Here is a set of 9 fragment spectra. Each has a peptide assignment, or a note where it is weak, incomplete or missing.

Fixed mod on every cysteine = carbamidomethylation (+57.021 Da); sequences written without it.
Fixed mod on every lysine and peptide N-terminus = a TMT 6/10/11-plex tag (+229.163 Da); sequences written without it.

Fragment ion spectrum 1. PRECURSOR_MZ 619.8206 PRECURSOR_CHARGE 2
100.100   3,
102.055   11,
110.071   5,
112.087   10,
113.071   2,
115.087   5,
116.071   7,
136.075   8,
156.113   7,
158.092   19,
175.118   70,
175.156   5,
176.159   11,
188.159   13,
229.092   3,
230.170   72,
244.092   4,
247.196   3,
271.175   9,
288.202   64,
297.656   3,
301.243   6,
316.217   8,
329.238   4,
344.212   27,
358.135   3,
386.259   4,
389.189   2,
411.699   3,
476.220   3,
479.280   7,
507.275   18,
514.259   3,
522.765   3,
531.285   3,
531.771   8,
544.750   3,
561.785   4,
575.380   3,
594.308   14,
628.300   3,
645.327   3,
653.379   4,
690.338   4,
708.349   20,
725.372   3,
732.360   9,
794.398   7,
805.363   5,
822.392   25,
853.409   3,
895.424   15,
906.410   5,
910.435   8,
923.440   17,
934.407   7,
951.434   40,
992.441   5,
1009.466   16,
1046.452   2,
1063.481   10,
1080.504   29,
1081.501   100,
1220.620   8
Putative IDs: {"SYNNNELR": 0.75}
Observed mass: 1237.627 Da
Peaks accounted for:
102.055 → Imm-E
112.087 → Imm-R-NH3
136.075 → Imm-Y
158.092 → y1-NH3
175.118 → y1
230.170 → whole tag
271.175 → y2-NH3
288.202 → y2
358.135 → int NNE
514.259 → y4-NH3
531.285 → y4
594.308 → b3
628.300 → y5-NH3
645.327 → y5
690.338 → b4-H2O
708.349 → b4
794.398 → a5
805.363 → b5-NH3
822.392 → b5
923.440 → a6
934.407 → b6-NH3
951.434 → b6

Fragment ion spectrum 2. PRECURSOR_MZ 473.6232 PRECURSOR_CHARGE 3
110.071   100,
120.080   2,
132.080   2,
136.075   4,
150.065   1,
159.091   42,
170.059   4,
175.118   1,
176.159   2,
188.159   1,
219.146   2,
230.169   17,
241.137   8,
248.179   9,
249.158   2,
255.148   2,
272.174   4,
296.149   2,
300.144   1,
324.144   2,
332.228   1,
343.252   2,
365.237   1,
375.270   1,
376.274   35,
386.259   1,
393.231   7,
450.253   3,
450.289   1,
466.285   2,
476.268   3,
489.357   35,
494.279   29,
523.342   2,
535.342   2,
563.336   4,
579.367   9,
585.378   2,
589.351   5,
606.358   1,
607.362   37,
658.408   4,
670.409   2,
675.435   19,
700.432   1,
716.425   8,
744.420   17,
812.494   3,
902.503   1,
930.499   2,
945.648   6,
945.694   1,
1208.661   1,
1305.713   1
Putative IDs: {"YTLHWIK": 0.95}
Source protein: VWFA domain-containing protein (NEMVEDRAFT_v1g207953, A7S7E3) | Location: 2058-2064 | Observed mass: 1417.848 Da
Peaks accounted for:
110.071 → Imm-H
136.075 → Imm-Y
159.091 → Imm-W
230.169 → whole tag
296.149 → int HW-CO
324.144 → int HW
365.237 → a1
376.274 → y1
393.231 → b1
466.285 → a2
476.268 → b2-H2O
489.357 → y2
494.279 → b2
579.367 → a3
589.351 → b3-H2O
607.362 → b3
658.408 → y3-NH3
675.435 → y3
716.425 → a4
744.420 → b4
812.494 → y4
902.503 → a5
930.499 → b5

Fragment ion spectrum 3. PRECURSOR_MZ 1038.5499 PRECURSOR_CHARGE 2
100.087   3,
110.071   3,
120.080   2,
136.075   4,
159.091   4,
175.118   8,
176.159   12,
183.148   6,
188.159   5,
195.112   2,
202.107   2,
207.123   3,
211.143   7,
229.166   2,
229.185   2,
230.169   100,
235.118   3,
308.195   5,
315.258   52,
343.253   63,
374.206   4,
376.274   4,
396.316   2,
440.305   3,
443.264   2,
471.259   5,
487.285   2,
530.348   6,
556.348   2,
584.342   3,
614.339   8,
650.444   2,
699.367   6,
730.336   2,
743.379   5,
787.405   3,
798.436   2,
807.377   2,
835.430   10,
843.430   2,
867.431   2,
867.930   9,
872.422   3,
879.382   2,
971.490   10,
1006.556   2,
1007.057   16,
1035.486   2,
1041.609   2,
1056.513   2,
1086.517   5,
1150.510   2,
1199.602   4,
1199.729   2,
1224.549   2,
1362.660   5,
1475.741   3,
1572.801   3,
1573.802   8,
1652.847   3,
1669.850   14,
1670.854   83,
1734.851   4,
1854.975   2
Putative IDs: {"IPPLYLDVEEGWLM[Oxidation]R": 0.55}
Observed mass: 2075.085 Da
Peaks accounted for:
136.075 → Imm-Y
159.091 → Imm-W
175.118 → y1
230.169 → whole tag
308.195 → int PPL
315.258 → a1
343.253 → b1
374.206 → int PLY
440.305 → b2
471.259 → int PPLY
584.342 → int PPLYL
614.339 → y5-CH4SO
650.444 → b4
699.367 → int PPLYLD
743.379 → y6-CH4SO
807.377 → y6
835.430 → y14-CH4SO++
867.431 → y14++
872.422 → y7-CH4SO
971.490 → y8-CH4SO
1006.556 → precursor-CH4SO++
1035.486 → y8
1041.609 → b7
1086.517 → y9-CH4SO
1150.510 → y9
1199.602 → y10-CH4SO
1362.660 → y11-CH4SO
1475.741 → y12-CH4SO
1572.801 → y13-CH4SO
1669.850 → y14-CH4SO

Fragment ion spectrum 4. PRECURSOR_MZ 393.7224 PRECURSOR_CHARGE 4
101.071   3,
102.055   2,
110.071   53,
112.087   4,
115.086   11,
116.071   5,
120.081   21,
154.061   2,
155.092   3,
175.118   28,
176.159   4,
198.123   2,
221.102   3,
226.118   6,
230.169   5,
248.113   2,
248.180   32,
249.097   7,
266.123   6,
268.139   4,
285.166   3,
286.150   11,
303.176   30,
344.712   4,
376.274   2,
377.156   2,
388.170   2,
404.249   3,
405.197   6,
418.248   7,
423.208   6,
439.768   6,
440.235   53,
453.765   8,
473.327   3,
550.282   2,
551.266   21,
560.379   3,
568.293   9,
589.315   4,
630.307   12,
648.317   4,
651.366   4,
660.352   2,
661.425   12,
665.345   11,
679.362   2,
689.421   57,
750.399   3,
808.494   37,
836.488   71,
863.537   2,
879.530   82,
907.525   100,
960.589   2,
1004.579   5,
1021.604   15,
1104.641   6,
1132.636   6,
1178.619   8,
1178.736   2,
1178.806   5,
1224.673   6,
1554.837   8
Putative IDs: not identified
Observed mass: 1570.860 Da

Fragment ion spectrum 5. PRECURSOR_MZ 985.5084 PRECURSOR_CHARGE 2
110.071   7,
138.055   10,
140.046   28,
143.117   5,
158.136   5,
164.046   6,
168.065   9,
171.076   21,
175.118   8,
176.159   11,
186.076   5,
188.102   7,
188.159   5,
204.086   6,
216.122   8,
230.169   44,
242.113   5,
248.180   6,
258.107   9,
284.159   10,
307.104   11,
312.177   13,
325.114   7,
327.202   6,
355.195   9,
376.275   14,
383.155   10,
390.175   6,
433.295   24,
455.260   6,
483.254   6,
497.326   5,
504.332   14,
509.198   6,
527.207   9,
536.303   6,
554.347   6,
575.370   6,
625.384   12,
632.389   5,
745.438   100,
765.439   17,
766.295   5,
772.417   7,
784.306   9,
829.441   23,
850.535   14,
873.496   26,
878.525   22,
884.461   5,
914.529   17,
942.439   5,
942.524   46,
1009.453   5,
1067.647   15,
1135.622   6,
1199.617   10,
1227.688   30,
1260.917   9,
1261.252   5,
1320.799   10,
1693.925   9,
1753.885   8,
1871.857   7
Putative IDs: no reliable match
Observed mass: 1969.002 Da

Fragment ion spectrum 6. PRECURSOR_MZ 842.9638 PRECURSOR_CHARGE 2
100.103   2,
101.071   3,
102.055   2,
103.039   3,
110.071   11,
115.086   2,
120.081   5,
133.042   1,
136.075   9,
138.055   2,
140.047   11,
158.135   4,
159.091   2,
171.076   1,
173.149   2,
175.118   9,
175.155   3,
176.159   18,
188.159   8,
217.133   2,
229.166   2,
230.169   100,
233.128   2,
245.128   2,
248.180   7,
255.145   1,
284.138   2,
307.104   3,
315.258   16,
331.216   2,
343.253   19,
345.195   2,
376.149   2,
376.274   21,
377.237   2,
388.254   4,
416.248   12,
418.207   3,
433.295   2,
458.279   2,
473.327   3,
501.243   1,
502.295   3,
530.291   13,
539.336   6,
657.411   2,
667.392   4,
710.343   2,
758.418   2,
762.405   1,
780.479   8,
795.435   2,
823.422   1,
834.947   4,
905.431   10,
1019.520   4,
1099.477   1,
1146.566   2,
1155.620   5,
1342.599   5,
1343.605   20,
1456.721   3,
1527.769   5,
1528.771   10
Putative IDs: {"WNPYDIQYK": 0.70}
Observed mass: 1683.913 Da
Peaks accounted for:
101.071 → Imm-Q
136.075 → Imm-Y
159.091 → Imm-W
230.169 → whole tag
376.149 → int PYD
376.274 → y1
388.254 → a1
416.248 → b1
502.295 → a2
530.291 → b2
539.336 → y2
667.392 → y3
780.479 → y4
905.431 → b5
1146.566 → b7
1155.620 → y7

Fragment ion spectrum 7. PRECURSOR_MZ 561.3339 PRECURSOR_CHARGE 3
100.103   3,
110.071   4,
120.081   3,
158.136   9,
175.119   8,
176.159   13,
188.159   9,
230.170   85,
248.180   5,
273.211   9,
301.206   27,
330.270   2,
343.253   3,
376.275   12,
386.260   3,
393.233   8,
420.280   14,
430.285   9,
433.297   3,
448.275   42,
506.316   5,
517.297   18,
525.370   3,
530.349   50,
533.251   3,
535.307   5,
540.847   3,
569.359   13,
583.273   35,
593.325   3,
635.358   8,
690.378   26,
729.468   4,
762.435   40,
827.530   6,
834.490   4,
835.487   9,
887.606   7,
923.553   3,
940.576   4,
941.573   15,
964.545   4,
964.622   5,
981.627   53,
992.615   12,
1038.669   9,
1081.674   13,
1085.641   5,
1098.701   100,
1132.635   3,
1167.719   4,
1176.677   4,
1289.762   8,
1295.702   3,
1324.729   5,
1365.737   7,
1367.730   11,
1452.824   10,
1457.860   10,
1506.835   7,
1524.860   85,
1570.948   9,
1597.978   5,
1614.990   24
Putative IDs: {"YLEKPGCK": 0.85}
Source protein: MOSC domain-containing protein (NEMVEDRAFT_v1g171688, A7SKU9) | Location: 150-157 | Observed mass: 1680.980 Da
Peaks accounted for:
230.170 → whole tag
376.275 → y1
393.233 → b1
506.316 → b2
593.325 → y3
635.358 → b3
690.378 → y4
964.622 → a4
992.615 → b4
1176.677 → y6
1289.762 → y7

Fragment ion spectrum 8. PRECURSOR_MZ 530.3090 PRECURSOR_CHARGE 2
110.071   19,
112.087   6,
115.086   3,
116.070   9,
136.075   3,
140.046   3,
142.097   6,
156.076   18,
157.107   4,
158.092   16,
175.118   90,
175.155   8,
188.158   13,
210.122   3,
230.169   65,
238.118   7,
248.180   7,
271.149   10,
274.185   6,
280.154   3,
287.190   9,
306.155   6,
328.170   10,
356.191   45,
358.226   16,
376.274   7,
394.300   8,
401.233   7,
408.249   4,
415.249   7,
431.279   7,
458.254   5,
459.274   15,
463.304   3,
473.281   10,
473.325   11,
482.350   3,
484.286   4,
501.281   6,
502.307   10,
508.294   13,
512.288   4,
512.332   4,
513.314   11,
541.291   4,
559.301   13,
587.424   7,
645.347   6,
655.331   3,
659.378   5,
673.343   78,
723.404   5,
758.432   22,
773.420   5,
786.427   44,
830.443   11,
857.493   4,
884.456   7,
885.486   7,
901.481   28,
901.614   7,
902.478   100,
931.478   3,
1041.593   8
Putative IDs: {"GNGTNIVR": 0.95}
Source protein: Mitochondrial carrier protein (NEMVEDRAFT_v1g128500, A7SR69) | Location: 56-63 | Observed mass: 1058.603 Da
Peaks accounted for:
112.087 → Imm-R-NH3
157.107 → y1-H2O
158.092 → y1-NH3
175.118 → y1
230.169 → whole tag
274.185 → y2
287.190 → b1
401.233 → b2
458.254 → b3
484.286 → y4-NH3
541.291 → b4-H2O
559.301 → b4
645.347 → a5
655.331 → b5-H2O
659.378 → y6
673.343 → b5
758.432 → a6
773.420 → y7
786.427 → b6
885.486 → b7

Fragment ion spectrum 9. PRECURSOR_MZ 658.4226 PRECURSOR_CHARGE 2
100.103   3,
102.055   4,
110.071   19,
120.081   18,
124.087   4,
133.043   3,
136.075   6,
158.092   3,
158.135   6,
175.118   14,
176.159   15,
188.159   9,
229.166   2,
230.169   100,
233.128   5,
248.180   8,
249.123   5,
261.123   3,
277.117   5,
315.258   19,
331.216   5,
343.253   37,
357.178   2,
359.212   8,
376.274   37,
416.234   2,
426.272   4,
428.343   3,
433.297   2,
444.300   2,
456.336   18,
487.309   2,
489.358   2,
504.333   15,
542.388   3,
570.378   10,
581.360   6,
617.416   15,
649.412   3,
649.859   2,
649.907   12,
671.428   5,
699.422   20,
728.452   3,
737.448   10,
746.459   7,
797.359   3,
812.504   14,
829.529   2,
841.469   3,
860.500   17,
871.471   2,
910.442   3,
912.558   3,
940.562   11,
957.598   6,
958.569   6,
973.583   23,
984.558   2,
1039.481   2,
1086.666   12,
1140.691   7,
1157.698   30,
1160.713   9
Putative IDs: {"LLNELQK": 0.95}
Observed mass: 1314.831 Da
Peaks accounted for:
102.055 → Imm-E
230.169 → whole tag
315.258 → a1
343.253 → b1
357.178 → int LNE
376.274 → y1
428.343 → a2
456.336 → b2
487.309 → y2-NH3
504.333 → y2
542.388 → a3
570.378 → b3
617.416 → y3
649.412 → precursor-H2O++
649.907 → precursor-NH3++
671.428 → a4
699.422 → b4
728.452 → y4-H2O
746.459 → y4
812.504 → b5
860.500 → y5
940.562 → b6
973.583 → y6

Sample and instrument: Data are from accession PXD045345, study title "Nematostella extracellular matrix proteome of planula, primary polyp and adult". Organism(s): Nematostella vectensis. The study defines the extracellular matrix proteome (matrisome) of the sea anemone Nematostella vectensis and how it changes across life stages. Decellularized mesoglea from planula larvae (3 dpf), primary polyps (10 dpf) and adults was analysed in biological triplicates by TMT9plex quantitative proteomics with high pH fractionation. Mesoglea decellularized with N-lauryl-sarcosinate and water washes; proteins solubilized in 1 M DTT at 90 °C, TCA precipitated, SP3 trypsin digestion, TMT10plex labelling pooled as TMT9plex, offline high pH RP fractionation, LC-MS/MS on Q Exactive. The protease here was trypsin. Data acquired on Q Exactive.